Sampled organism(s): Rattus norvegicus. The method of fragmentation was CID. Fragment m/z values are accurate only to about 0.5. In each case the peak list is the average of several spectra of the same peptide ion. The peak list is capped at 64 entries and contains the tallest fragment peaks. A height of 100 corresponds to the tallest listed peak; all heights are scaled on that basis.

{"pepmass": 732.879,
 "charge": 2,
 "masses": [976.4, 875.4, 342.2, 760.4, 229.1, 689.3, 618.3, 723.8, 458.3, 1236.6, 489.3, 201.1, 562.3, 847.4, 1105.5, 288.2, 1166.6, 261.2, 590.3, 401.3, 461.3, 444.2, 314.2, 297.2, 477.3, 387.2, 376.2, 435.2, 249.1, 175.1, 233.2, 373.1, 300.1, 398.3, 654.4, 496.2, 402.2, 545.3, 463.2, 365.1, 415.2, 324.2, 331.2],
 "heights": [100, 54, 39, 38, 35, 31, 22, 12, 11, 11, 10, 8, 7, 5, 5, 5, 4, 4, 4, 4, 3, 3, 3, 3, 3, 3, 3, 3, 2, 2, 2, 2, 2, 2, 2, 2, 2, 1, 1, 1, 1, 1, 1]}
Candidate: DLLFTDAAC(+57.02)GLLR, very high, 99%
Mods: carbamidomethylation on C9 | Elemental formula: C64H105N17O20S | Share of listed intensity explained: 88%
Peak labels: y1+ (175.1), a2+ (201.1), b2+ (229.1), y2+ (288.2), a3+ (314.2), b3-H2O+ (324.2), b3+ (342.2), y3+ (401.3), y4+ (458.3), a4+ (461.3), b4+ (489.3), b5+ (590.3), y5+ (618.3), y6+ (689.3), prec-H2O++ (723.8), y7+ (760.4), b8+ (847.4), y8+ (875.4), y9+ (976.4), y10-H2O+ (1105.5), y11+ (1236.6)